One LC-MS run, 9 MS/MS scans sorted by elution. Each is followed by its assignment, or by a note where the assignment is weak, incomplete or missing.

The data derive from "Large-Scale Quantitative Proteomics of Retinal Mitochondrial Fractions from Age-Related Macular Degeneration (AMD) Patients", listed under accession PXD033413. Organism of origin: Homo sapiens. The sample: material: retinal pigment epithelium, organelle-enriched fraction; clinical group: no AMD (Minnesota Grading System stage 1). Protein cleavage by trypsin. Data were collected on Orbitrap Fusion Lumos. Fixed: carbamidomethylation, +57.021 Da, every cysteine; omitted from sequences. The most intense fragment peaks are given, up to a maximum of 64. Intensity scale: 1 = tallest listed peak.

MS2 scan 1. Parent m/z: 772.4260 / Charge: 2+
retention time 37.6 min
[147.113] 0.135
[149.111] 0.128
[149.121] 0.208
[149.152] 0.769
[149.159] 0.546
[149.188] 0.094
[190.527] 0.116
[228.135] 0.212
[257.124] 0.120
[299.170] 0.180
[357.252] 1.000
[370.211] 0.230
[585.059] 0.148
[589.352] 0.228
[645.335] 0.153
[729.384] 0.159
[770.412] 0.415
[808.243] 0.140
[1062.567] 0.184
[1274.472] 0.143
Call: INAAIYKPPSQDVK
Conf.: 90%
Fragment annotation:
[147.113] 0.135 y1
[149.111] 0.128 ?
[149.121] 0.208 ?
[149.152] 0.769 ?
[149.159] 0.546 ?
[149.188] 0.094 ?
[190.527] 0.116 ?
[228.135] 0.212 b2
[257.124] 0.120 internal NAA
[299.170] 0.180 b3
[357.252] 1.000 ?
[370.211] 0.230 b4
[585.059] 0.148 ?
[589.352] 0.228 ?
[645.335] 0.153 ?
[729.384] 0.159 ?
[770.412] 0.415 y7
[808.243] 0.140 ?
[1062.567] 0.184 ?
[1274.472] 0.143 ?

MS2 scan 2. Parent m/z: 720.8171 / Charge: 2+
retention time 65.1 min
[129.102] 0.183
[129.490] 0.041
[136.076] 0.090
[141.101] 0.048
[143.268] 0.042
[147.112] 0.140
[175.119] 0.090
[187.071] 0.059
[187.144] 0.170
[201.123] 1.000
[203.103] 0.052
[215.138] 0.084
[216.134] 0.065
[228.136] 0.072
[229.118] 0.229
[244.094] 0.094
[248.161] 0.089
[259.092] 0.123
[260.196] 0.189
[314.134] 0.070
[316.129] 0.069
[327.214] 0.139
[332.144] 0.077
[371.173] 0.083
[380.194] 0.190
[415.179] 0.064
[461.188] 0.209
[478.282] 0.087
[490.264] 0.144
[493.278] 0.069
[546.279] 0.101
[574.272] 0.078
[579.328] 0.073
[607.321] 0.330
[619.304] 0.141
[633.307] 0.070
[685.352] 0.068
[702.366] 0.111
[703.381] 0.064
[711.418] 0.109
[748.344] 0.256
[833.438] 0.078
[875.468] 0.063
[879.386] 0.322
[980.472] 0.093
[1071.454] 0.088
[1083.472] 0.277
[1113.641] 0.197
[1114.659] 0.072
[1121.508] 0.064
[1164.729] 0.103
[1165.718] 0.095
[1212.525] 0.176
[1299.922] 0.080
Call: DIEGFMEENQTK
Conf.: 99%
Fragment annotation:
[129.102] 0.183 y1-H2O
[129.490] 0.041 ?
[136.076] 0.090 ?
[141.101] 0.048 ?
[143.268] 0.042 ?
[147.112] 0.140 y1
[175.119] 0.090 ?
[187.071] 0.059 ?
[187.144] 0.170 ?
[201.123] 1.000 a2
[203.103] 0.052 ?
[215.138] 0.084 ?
[216.134] 0.065 ?
[228.136] 0.072 ?
[229.118] 0.229 b2
[244.094] 0.094 ?
[248.161] 0.089 y2
[259.092] 0.123 ?
[260.196] 0.189 ?
[314.134] 0.070 ?
[316.129] 0.069 ?
[327.214] 0.139 ?
[332.144] 0.077 ?
[371.173] 0.083 ?
[380.194] 0.190 ?
[415.179] 0.064 b4
[461.188] 0.209 ?
[478.282] 0.087 ?
[490.264] 0.144 y4
[493.278] 0.069 ?
[546.279] 0.101 ?
[574.272] 0.078 ?
[579.328] 0.073 ?
[607.321] 0.330 ?
[619.304] 0.141 y5
[633.307] 0.070 ?
[685.352] 0.068 ?
[702.366] 0.111 ?
[703.381] 0.064 ?
[711.418] 0.109 ?
[748.344] 0.256 y6
[833.438] 0.078 ?
[875.468] 0.063 ?
[879.386] 0.322 y7
[980.472] 0.093 ?
[1071.454] 0.088 ?
[1083.472] 0.277 y9
[1113.641] 0.197 ?
[1114.659] 0.072 ?
[1121.508] 0.064 ?
[1164.729] 0.103 ?
[1165.718] 0.095 ?
[1212.525] 0.176 y10
[1299.922] 0.080 ?

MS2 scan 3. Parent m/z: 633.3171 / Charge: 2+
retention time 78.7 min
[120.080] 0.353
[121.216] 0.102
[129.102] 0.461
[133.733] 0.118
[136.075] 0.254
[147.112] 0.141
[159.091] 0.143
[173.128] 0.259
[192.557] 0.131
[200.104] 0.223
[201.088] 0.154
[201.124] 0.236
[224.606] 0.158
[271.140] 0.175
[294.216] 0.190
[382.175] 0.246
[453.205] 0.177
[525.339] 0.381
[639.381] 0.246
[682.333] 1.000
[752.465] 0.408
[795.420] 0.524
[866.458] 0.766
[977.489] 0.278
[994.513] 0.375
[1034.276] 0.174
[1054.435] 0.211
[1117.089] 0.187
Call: EAAQAIFASMAR
Conf.: 90%
Fragment annotation:
[120.080] 0.353 imm. F
[121.216] 0.102 ?
[129.102] 0.461 ?
[133.733] 0.118 ?
[136.075] 0.254 ?
[147.112] 0.141 ?
[159.091] 0.143 ?
[173.128] 0.259 ?
[192.557] 0.131 ?
[200.104] 0.223 internal AQ
[201.088] 0.154 b2
[201.124] 0.236 ?
[224.606] 0.158 ?
[271.140] 0.175 internal AAQ
[294.216] 0.190 ?
[382.175] 0.246 b4-H2O
[453.205] 0.177 b5-H2O
[525.339] 0.381 ?
[639.381] 0.246 ?
[682.333] 1.000 y6
[752.465] 0.408 ?
[795.420] 0.524 y7
[866.458] 0.766 y8
[977.489] 0.278 y9-NH3
[994.513] 0.375 y9
[1034.276] 0.174 ?
[1054.435] 0.211 ?
[1117.089] 0.187 ?

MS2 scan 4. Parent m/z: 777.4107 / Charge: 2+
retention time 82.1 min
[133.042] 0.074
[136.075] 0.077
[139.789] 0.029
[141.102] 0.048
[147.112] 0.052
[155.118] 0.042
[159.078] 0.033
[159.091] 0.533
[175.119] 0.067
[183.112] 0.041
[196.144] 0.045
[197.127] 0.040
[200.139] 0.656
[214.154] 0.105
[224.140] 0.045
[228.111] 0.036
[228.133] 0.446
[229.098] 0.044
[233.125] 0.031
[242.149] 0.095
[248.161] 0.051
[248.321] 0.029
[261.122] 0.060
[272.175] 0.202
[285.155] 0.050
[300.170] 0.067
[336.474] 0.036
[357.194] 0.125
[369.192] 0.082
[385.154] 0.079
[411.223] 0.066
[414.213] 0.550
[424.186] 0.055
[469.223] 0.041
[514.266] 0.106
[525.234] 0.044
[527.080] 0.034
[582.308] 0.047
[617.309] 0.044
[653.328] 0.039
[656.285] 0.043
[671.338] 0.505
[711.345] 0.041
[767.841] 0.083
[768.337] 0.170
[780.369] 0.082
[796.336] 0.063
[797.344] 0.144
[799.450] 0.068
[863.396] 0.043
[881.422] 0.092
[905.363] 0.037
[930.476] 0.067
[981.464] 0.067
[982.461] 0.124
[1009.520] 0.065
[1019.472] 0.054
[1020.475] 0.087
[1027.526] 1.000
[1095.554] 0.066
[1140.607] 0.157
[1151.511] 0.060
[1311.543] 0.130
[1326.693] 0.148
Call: NIWIPMKPYYTK
Conf.: 99%
Fragment annotation:
[133.042] 0.074 ?
[136.075] 0.077 imm. Y
[139.789] 0.029 ?
[141.102] 0.048 ?
[147.112] 0.052 y1
[155.118] 0.042 ?
[159.078] 0.033 ?
[159.091] 0.533 imm. W
[175.119] 0.067 ?
[183.112] 0.041 ?
[196.144] 0.045 ?
[197.127] 0.040 ?
[200.139] 0.656 a2
[214.154] 0.105 ?
[224.140] 0.045 ?
[228.111] 0.036 ?
[228.133] 0.446 b2
[229.098] 0.044 internal PM
[233.125] 0.031 ?
[242.149] 0.095 ?
[248.161] 0.051 y2
[248.321] 0.029 ?
[261.122] 0.060 internal PY
[272.175] 0.202 internal IW-CO
[285.155] 0.050 ?
[300.170] 0.067 internal IW
[336.474] 0.036 ?
[357.194] 0.125 internal PMK
[369.192] 0.082 ?
[385.154] 0.079 ?
[411.223] 0.066 y3
[414.213] 0.550 b3
[424.186] 0.055 internal PYY
[469.223] 0.041 ?
[514.266] 0.106 y8^2
[525.234] 0.044 internal PYYT
[527.080] 0.034 ?
[582.308] 0.047 ?
[617.309] 0.044 internal PMKPY
[653.328] 0.039 y5-H2O
[656.285] 0.043 ?
[671.338] 0.505 y5
[711.345] 0.041 ?
[767.841] 0.083 ?
[768.337] 0.170 ?
[780.369] 0.082 internal PMKPYY
[796.336] 0.063 ?
[797.344] 0.144 ?
[799.450] 0.068 ?
[863.396] 0.043 ?
[881.422] 0.092 ?
[905.363] 0.037 ?
[930.476] 0.067 y7
[981.464] 0.067 ?
[982.461] 0.124 ?
[1009.520] 0.065 y8-H2O
[1019.472] 0.054 ?
[1020.475] 0.087 ?
[1027.526] 1.000 y8
[1095.554] 0.066 ?
[1140.607] 0.157 y9
[1151.511] 0.060 ?
[1311.543] 0.130 ?
[1326.693] 0.148 y10

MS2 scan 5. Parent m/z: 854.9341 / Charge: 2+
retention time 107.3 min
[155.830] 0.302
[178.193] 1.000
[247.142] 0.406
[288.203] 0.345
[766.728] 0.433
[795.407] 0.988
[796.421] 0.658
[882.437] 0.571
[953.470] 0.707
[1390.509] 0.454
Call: WLDDLLASPPPSGGGAR
Conf.: 60%
Fragment annotation:
[155.830] 0.302 ?
[178.193] 1.000 ?
[247.142] 0.406 ?
[288.203] 0.345 ?
[766.728] 0.433 ?
[795.407] 0.988 y9
[796.421] 0.658 ?
[882.437] 0.571 y10
[953.470] 0.707 y11
[1390.509] 0.454 ?

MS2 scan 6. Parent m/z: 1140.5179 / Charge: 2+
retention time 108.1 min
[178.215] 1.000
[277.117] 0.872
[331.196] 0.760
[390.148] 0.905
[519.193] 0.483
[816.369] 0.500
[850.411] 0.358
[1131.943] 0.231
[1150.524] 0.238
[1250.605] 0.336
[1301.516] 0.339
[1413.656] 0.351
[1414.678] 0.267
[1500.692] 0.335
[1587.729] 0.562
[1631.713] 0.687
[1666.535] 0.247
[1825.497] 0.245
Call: FSEDTLSSYTEAVSSQEMLR
Conf.: 90%
Fragment annotation:
[178.215] 1.000 ?
[277.117] 0.872 ?
[331.196] 0.760 ?
[390.148] 0.905 ?
[519.193] 0.483 ?
[816.369] 0.500 ?
[850.411] 0.358 y7
[1131.943] 0.231 ?
[1150.524] 0.238 ?
[1250.605] 0.336 y11
[1301.516] 0.339 ?
[1413.656] 0.351 y12
[1414.678] 0.267 ?
[1500.692] 0.335 y13
[1587.729] 0.562 y14
[1631.713] 0.687 ?
[1666.535] 0.247 ?
[1825.497] 0.245 ?

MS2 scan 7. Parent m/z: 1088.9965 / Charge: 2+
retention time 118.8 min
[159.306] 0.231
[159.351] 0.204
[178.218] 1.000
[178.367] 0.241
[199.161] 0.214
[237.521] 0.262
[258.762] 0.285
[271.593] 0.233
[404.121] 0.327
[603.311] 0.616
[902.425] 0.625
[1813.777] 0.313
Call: CENMITIENGIPSDPLDMK
Conf.: 60%
Fragment annotation:
[159.306] 0.231 ?
[159.351] 0.204 ?
[178.218] 1.000 ?
[178.367] 0.241 ?
[199.161] 0.214 ?
[237.521] 0.262 ?
[258.762] 0.285 ?
[271.593] 0.233 ?
[404.121] 0.327 b3
[603.311] 0.616 y5
[902.425] 0.625 y8
[1813.777] 0.313 ?

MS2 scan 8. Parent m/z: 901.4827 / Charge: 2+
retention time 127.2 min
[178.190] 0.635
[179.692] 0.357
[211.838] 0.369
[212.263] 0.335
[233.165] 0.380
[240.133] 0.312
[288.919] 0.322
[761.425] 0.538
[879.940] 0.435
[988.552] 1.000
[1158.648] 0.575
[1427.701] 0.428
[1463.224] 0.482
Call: ADVCVVGIGAVPATGFLR
Conf.: 60%
Fragment annotation:
[178.190] 0.635 ?
[179.692] 0.357 ?
[211.838] 0.369 ?
[212.263] 0.335 ?
[233.165] 0.380 ?
[240.133] 0.312 ?
[288.919] 0.322 ?
[761.425] 0.538 y7
[879.940] 0.435 ?
[988.552] 1.000 y10
[1158.648] 0.575 y12
[1427.701] 0.428 ?
[1463.224] 0.482 ?

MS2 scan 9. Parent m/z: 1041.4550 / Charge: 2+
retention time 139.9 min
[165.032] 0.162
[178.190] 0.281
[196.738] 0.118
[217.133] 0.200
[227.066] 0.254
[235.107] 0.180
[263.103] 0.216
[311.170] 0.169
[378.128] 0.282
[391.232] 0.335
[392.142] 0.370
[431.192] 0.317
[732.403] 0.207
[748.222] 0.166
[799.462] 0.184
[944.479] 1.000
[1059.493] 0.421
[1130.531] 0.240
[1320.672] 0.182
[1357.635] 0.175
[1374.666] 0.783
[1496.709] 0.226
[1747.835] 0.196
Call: [Acetyl]-SDFDSNPFADPDLNNPFK
Conf.: 90%
Fragment annotation:
[165.032] 0.162 ?
[178.190] 0.281 ?
[196.738] 0.118 ?
[217.133] 0.200 ?
[227.066] 0.254 b2-H2O
[235.107] 0.180 internal DF-CO
[263.103] 0.216 internal DF
[311.170] 0.169 ?
[378.128] 0.282 internal DFD
[391.232] 0.335 y3
[392.142] 0.370 b3
[431.192] 0.317 internal PFAD
[732.403] 0.207 y6
[748.222] 0.166 ?
[799.462] 0.184 ?
[944.479] 1.000 y8
[1059.493] 0.421 y9
[1130.531] 0.240 y10
[1320.672] 0.182 ?
[1357.635] 0.175 y12-NH3
[1374.666] 0.783 y12
[1496.709] 0.226 ?
[1747.835] 0.196 ?